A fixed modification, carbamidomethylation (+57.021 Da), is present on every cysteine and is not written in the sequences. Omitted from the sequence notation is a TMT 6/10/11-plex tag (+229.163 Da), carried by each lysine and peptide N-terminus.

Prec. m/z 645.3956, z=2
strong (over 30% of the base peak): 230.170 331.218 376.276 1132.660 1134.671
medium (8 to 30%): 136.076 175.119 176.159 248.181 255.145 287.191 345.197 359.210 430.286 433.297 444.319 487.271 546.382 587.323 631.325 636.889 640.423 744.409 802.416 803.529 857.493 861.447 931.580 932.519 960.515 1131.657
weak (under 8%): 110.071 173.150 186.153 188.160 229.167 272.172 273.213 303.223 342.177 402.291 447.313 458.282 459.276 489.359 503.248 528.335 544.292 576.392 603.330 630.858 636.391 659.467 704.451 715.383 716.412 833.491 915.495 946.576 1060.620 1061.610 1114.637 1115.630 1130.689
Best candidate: EQGSLLGK
Confidence: 99%
Runners-up: -
Modified residues: only the fixed ones
Molecular formula: C51[13C]8H102N12[15N]2O17
Theoretical neutral mass: 1288.7756 Da
Backbone bonds with an ion: 7 of 7
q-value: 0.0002
Source protein: Multifunctional protein CAD (Cad, A0A8I5ZMM2)
Neutral mass: 1288.777 Da
Order not fixed by the main ion series: none
Peak labels: y1 376.276, y2 433.297, y3 546.382, y4 659.467, y7 931.580, b1 359.210, b2 487.271, b3 544.292, b4 631.325, b5 744.409, b6 857.493, a1 331.218, a2 459.276, a4 603.330, a5 716.412, prec-H2O²⁺ 636.391, intact tag 230.170

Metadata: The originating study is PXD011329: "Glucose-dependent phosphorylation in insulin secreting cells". Sampled organism(s): Rattus norvegicus. RIPA lysis, TCEP reduction, iodoacetamide alkylation, methanol/chloroform precipitation, trypsin/LysC digestion, TMT10plex labelling and pooling, TiO2 phosphopeptide enrichment; nano RP-LC MS/MS on an LTQ Orbitrap Elite with C18 PepMap columns. Sample conditions: strain: INS-1E; material: cell lysate; medium: Krebs-Ringer bicarbonate HEPES buffer; multiplexed conditions: high glucose 16.7 mM and low glucose 2.5 mM at 5, 30 and 60 min. The protease used was trypsin. Data acquired on LTQ Orbitrap Elite.